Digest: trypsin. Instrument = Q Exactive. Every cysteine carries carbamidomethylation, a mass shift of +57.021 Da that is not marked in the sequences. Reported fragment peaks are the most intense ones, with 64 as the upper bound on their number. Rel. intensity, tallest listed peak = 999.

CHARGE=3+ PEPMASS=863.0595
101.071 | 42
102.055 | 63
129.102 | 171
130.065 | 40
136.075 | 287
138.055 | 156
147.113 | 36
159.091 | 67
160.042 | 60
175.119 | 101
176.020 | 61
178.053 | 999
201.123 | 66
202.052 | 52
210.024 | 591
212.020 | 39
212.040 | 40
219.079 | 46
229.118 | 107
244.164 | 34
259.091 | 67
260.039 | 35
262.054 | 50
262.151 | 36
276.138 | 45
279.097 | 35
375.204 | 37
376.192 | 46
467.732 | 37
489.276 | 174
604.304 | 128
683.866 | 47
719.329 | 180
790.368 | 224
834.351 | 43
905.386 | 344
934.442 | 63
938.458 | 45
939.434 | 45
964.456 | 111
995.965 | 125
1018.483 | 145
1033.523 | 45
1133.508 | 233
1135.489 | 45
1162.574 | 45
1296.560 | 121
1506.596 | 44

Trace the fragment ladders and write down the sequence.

At charge 3+, a precursor m/z of 863.0595 gives a neutral mass of 2586.157 Da.

We read the y series from the C-terminus, starting from water plus a proton (19.018):
y1 175.119: +156.101 = R
y2 262.151: +87.032 = S
y3 376.192: +114.041 = N
y4 489.276: +113.084 = L/I
y5 604.304: +115.028 = D
y6 719.329: +115.025 = D
y7 790.368: +71.039 = A
y8 905.386: +115.018 = D
y9 1018.483: +113.097 = L/I
y10 1133.508: +115.025 = D
y11 1296.560: +163.052 = Y
Last y -> MH+ (whole peptide): 1290.60 = a stretch of undetermined residues

Start at 1.007 (a proton) and follow the b series from the N-terminus:
b2 276.138: +275.131 = a gap that could be F + Q, or K + M(+15.99)
b3 375.204: +99.066 = V
b ion 934.442: +559.238 = a stretch of undetermined residues
b ion 1033.523: +99.081 = V
b ion 1162.574: +129.051 = E

From b 1162.574, y 1296.560 and the neutral mass: 129.04 = E

The steps fix [275.131]V[559.238]VEEYDLDADDLNSR, where a mass stands for residues that they leave open. Each L may be isoleucine.

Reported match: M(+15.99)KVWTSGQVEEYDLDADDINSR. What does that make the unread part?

275.131: M(+15.99)K, 275.130 by calculation
559.238: WTSGQ, 559.239 by calculation
Its calculated mass is 2586.154 Da, and the precursor gives 2586.157.

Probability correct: 99%
Labelled peaks:
y(1): 175.119
y(2): 262.151
y(3): 376.192
y(4): 489.276
y(5): 604.304
y(6): 719.329
y(7): 790.368
y(8): 905.386
y(9): 1018.483
y(10): 1133.508
y(11): 1296.560
b(2): 276.138
b(3): 375.204
b(8): 934.442
b(8)^2: 467.732
b(9): 1033.523
b(10): 1162.574
internal VE-28: 201.123
internal VE: 229.118
internal EE: 259.091
internal YD: 279.097
immonium Q: 101.071
immonium E: 102.055
immonium Y: 136.075
immonium W: 159.091